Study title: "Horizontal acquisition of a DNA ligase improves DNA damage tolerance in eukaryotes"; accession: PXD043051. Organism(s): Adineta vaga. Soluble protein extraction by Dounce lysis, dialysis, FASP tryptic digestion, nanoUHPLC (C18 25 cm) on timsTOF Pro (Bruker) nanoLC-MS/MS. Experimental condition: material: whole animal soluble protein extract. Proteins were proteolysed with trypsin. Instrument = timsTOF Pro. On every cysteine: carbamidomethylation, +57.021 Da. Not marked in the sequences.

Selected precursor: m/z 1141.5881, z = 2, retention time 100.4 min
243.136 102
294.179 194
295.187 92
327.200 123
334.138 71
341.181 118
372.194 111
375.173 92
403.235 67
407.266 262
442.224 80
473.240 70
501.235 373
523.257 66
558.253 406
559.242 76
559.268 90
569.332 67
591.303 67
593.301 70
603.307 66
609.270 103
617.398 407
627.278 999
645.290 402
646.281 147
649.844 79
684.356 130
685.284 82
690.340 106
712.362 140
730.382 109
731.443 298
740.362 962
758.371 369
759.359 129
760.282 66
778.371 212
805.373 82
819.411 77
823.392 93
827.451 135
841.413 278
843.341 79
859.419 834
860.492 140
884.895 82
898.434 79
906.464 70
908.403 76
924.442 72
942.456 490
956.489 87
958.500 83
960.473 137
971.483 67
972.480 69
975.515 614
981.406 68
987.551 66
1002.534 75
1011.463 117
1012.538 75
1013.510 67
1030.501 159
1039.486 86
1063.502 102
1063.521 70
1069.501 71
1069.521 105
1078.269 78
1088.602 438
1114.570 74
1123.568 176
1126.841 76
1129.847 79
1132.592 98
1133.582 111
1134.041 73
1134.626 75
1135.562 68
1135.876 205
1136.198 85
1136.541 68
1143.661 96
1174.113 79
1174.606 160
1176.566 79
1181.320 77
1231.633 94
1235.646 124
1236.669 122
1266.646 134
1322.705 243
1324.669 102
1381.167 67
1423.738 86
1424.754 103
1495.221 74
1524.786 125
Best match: (pyro)-QFLEGSITTSFLDENPLLFK
Conf.: low
Could also be: (pyro)-QFLEGSITTSFLDENPILFK [low]
Precursor neutral mass: 2281.162 Da
Peak assignments (first sequence): {"294.179": "y2 +FK", "407.266": "y3 +L", "617.398": "y5 +PL", "731.443": "y6 +N", "860.492": "y7 +E", "975.515": "y8 +D", "1088.602": "y9 +L", "1235.646": "y10 +F", "1322.705": "y11 +S", "1423.738": "y12 +T", "1524.786": "y13 +T", "1012.538": "y18++", "372.194": "b3 +(pyro)-QFL", "501.235": "b4 +E", "558.253": "b5 +G", "645.290": "b6 +S", "758.371": "b7 +I", "859.419": "b8 +T", "960.473": "b9 +T", "958.500": "y8-NH3", "627.278": "b6-H2O", "740.362": "b7-H2O", "841.413": "b8-H2O", "942.456": "b9-H2O", "1176.566": "b11-H2O", "473.240": "a4", "730.382": "a7", "1132.592": "prec-H2O++", "243.136": "internal-LE"}